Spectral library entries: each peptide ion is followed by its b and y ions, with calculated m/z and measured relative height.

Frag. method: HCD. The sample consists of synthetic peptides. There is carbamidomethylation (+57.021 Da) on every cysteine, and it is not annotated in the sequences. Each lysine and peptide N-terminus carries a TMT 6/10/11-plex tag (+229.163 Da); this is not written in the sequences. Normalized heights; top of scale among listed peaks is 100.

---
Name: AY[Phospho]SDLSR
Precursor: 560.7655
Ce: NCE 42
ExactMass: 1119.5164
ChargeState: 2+
x: [175.119, 262.151, 301.207, 375.235, 490.262, 544.237, 577.294, 631.269, 746.296, 859.380]
rel: [73, 16, 21, 82, 5, 15, 6, 7, 100, 10]
ion: ["y1", "y2", "b1", "y3", "y4", "b2", "y5", "b3", "b4", "b5"]

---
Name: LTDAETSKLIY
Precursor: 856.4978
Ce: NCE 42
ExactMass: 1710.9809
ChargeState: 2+
x: [343.254, 444.302, 559.329, 630.366, 652.877, 709.419, 759.409, 765.507, 852.539, 860.456, 947.488, 953.587, 1082.630, 1153.667, 1369.741]
rel: [41, 18, 100, 25, 39, 15, 48, 12, 10, 22, 18, 10, 4, 11, 3]
ion: ["b1", "b2", "b3", "b4", "b8++", "b9++", "b5", "y4", "y5", "b6", "b7", "y6", "y7", "y8", "y10"]

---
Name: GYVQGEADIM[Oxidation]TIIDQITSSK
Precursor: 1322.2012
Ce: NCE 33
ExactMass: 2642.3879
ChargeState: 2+
x: [287.192, 376.276, 450.255, 463.308, 549.323, 550.340, 651.387, 677.382, 734.403, 764.472, 863.446, 892.530, 934.483, 1007.557, 1049.510, 1120.641, 1162.594, 1233.725, 1309.630, 1334.773]
rel: [15, 77, 50, 53, 78, 83, 89, 65, 19, 34, 73, 100, 31, 54, 95, 40, 39, 23, 12, 17]
ion: ["b1", "y1", "b2", "y2", "b3", "y3", "y4", "b4", "b5", "y5", "b6", "y6", "b7", "y7", "b8", "y8", "b9", "y9", "b10", "y10"]

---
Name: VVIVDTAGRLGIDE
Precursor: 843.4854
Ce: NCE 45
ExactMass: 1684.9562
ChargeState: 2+
x: [148.060, 263.087, 329.239, 428.307, 433.193, 541.391, 546.277, 570.851, 640.460, 702.378, 712.445, 755.486, 759.400, 769.959, 830.437, 856.534, 927.571, 931.484, 984.593, 1046.511, 1145.580, 1258.664, 1357.732]
rel: [4, 11, 100, 69, 1, 40, 2, 3, 15, 2, 4, 25, 5, 1, 5, 7, 3, 25, 3, 2, 3, 3, 2]
ion: ["y1", "y2", "b1", "b2", "y4", "b3", "y5", "b9++", "b4", "y6", "b12++", "b5", "y7", "b13++", "y8", "b6", "b7", "y9", "b8", "y10", "y11", "y12", "y13"]

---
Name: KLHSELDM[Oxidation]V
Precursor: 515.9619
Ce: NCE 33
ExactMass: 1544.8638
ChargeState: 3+
x: [118.086, 265.122, 294.218, 350.760, 380.149, 419.289, 462.805, 527.326, 583.869, 641.382, 714.900]
rel: [5, 6, 1, 2, 1, 15, 8, 39, 14, 100, 12]
ion: ["y1", "y2", "b1++", "b2++", "y3", "b3++", "b4++", "b5++", "b6++", "b7++", "b8++"]

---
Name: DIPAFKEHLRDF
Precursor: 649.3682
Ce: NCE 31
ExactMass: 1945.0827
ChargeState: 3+
x: [166.086, 345.197, 458.281, 565.852, 626.371, 630.374, 660.867, 687.357, 698.903, 744.912, 755.445, 801.454]
rel: [15, 69, 54, 24, 12, 100, 12, 41, 36, 85, 10, 58]
ion: ["y1", "b1", "b2", "b6++", "b4", "b7++", "y8++", "y5", "b8++", "y10++", "b9++", "y11++"]

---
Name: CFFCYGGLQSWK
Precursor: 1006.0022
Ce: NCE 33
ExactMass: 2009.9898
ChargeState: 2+
x: [376.276, 390.201, 537.269, 562.355, 649.387, 684.338, 777.446, 844.368, 890.530, 947.551, 1004.573, 1007.432, 1064.453, 1121.475, 1167.636, 1234.559, 1327.667, 1362.617, 1449.649, 1474.735, 1621.803]
rel: [100, 77, 54, 44, 60, 50, 40, 50, 15, 21, 50, 29, 19, 23, 23, 19, 21, 23, 12, 15, 15]
ion: ["y1", "b1", "b2", "y2", "y3", "b3", "y4", "b4", "y5", "y6", "y7", "b5", "b6", "b7", "y8", "b8", "y9", "b9", "b10", "y10", "y11"]

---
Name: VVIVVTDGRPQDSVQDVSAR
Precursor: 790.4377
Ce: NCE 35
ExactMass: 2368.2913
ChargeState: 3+
x: [175.119, 246.156, 329.239, 333.188, 428.307, 432.257, 541.391, 547.283, 584.866, 601.294, 640.460, 679.345, 707.855, 739.528, 754.935, 765.369, 774.410, 798.451, 815.893, 840.576, 847.986, 861.442, 865.427, 914.961, 955.603, 969.528, 971.503, 976.469, 1021.037, 1062.578, 1098.097, 1104.528, 1201.581]
rel: [33, 5, 45, 9, 43, 68, 41, 6, 14, 8, 38, 4, 100, 21, 22, 4, 7, 6, 4, 4, 9, 49, 7, 13, 29, 35, 11, 12, 25, 6, 7, 5, 40]
ion: ["y1", "y2", "b1", "y3", "b2", "y4", "b3", "y5", "b9++", "y11++", "b4", "y12++", "y13++", "b5", "b12++", "y14++", "y7", "b13++", "y15++", "b6", "b14++", "y8", "y16++", "y17++", "b7", "b16++", "y18++", "y9", "y19++", "b18++", "b19++", "y10", "y11"]

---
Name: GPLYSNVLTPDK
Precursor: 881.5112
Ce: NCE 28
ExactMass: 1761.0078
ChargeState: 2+
x: [287.192, 376.276, 384.244, 491.303, 497.328, 588.355, 660.392, 689.403, 738.419, 747.424, 802.487, 861.467, 901.556, 960.535, 1015.599, 1073.619, 1102.631, 1174.667, 1265.694, 1386.747, 1475.831]
rel: [15, 100, 2, 2, 18, 96, 29, 35, 10, 11, 27, 17, 9, 33, 9, 32, 21, 53, 10, 50, 5]
ion: ["b1", "y1", "b2", "y2", "b3", "y3", "b4", "y4", "y11++", "b5", "y5", "b6", "y6", "b7", "y7", "b8", "y8", "b9", "y9", "b11", "y11"]

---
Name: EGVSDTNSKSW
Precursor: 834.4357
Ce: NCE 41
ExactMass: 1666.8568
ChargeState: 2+
x: [359.213, 416.234, 515.303, 602.335, 649.387, 688.875, 717.362, 732.391, 736.419, 818.409, 850.462, 932.452, 951.510, 1019.484, 1066.537, 1153.569, 1252.637, 1309.659]
rel: [58, 57, 41, 21, 22, 11, 100, 3, 27, 17, 15, 35, 36, 19, 9, 20, 5, 20]
ion: ["b1", "b2", "b3", "b4", "y3", "b9++", "b5", "b10++", "y4", "b6", "y5", "b7", "y6", "b8", "y7", "y8", "y9", "y10"]